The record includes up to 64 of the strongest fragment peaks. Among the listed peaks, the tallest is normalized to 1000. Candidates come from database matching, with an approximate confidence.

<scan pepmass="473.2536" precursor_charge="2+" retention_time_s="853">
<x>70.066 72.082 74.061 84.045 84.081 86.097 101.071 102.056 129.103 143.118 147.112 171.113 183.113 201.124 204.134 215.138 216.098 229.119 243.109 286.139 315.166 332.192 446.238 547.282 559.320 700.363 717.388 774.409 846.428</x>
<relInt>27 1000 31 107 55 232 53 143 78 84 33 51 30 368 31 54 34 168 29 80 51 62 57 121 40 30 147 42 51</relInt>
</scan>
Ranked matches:
  VEGITNQGK (high)
Molecular formula: C39H68N12O15
Monoisotopic mass: 944.4927 Da
Precursor error: -0.1 ppm
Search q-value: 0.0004
From protein: Ribosome-binding protein 1 (RRBP1, Q9P2E9)
Protein positions: 560-568
Residues whose order the peaks leave open: none
What each peak is:
72.082	imm. V
201.124	a2
86.097	imm. L/I
229.119	b2
717.388	y7
102.056	imm. E
547.282	y5
84.045	imm. E-H2O
143.118	int GI-CO
286.139	b3
129.103	y1-H2O
332.192	y3
446.238	y4
84.081	imm. K-NH3
215.138	int IT
101.071	imm. Q
315.166	y3-NH3
171.113	int GI
846.428	y8
216.098	int TN
147.112	y1
74.061	imm. T
204.134	y2
700.363	y7-NH3
243.109	int NQ

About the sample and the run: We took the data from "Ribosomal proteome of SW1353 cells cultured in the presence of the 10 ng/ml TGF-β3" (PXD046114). The sample comes from Homo sapiens. Sample conditions: strain: SW1353; material: isolated ribosomes (cytoplasmic fraction); treatment: control (medium refresh); time: 3 days; medium: DMEM high glucose with 10% fetal calf serum; extract: sucrose cushion ribosome pellet. The digestion used trypsin. Acquisition was done on Q Exactive HF.